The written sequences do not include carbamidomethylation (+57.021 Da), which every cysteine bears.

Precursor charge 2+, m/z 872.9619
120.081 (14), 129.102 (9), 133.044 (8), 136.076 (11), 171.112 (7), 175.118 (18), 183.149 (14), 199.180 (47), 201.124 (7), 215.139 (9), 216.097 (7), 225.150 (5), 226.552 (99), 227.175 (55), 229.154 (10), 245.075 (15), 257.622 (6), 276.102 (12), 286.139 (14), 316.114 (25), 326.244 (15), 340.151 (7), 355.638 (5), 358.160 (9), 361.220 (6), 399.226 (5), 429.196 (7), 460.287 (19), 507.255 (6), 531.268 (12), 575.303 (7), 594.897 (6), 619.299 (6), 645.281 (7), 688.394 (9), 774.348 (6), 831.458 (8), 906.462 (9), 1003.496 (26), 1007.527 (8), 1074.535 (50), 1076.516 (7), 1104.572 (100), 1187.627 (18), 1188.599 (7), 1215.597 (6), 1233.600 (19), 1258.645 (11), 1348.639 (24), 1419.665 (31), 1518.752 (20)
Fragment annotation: 175.118 -> y1 +R, 361.220 -> y3 +SV, 460.287 -> y4 +V, 688.394 -> y6 +LD, 906.462 -> y8 +SM, 1007.527 -> y9 +T, 1104.572 -> y10 +P, 1233.600 -> y11 +E, 1348.639 -> y12 +D, 1419.665 -> y13 +A, 1518.752 -> y14 +V, 227.175 -> b2 +LI, 326.244 -> b3 +V, 1215.597 -> y11-H2O, 199.180 -> a2, 171.112 -> int(VA), 245.075 -> int(DE), 286.139 -> int(VAD), 316.114 -> int(ADE)
Top hit: LIVADEPTSMLDVSVR
Assignment confidence: 0.99
Modifications: none; Error: +0.9 ppm; Intensity explained: 51%; Backbone bonds with an ion: 11 of 15; Species: Fervidobacterium changbaicum; Observed mass: 1743.909 Da; Residues the ladder does not order: S9-M10, L11-D12, S14-V15

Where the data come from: The sample was sourced from Fervidobacterium changbaicum. Conditions of this sample: strain: CBS-1; genome: CP026721. Digested with trypsin. Instrument = Orbitrap Exploris 480.